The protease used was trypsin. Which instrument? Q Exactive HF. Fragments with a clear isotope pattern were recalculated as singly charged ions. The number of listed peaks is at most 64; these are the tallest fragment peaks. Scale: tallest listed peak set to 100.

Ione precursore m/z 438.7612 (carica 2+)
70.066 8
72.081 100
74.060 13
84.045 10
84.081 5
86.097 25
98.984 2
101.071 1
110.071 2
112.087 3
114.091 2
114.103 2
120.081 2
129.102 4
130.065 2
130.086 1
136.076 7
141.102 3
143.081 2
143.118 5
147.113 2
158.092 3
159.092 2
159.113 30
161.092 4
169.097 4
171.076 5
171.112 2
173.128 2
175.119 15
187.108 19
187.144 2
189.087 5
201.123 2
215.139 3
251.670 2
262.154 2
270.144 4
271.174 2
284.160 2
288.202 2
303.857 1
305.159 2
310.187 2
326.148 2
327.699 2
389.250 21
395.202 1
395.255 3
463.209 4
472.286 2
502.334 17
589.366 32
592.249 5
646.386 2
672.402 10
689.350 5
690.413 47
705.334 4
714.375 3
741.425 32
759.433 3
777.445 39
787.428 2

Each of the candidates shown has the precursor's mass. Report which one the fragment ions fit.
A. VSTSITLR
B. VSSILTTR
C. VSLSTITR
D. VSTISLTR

A, peptide VSTSITLR. Count of matched b and y ions: 9 for A, 4 for B, 5 for C and 6 for D.

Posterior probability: 99%
Marked peaks: imm. V 72.081, imm. T 74.060, imm. L/I 86.097, imm. R-NH3 112.087, y1-NH3 158.092, a2 159.113, int ST-CO 161.092, b2-H2O 169.097, int ST-H2O 171.076, int SI-CO 173.128, y1 175.119, b2 187.108, int IT-CO 187.144, int ST 189.087, int SI 201.123, int IT 215.139, y4++ 251.670, b3-H2O 270.144, y2-NH3 271.174, y2 288.202, y3 389.250, y4 502.334, y5 589.366, y6-H2O 672.402, y6 690.413, y7-H2O 759.433, y7 777.445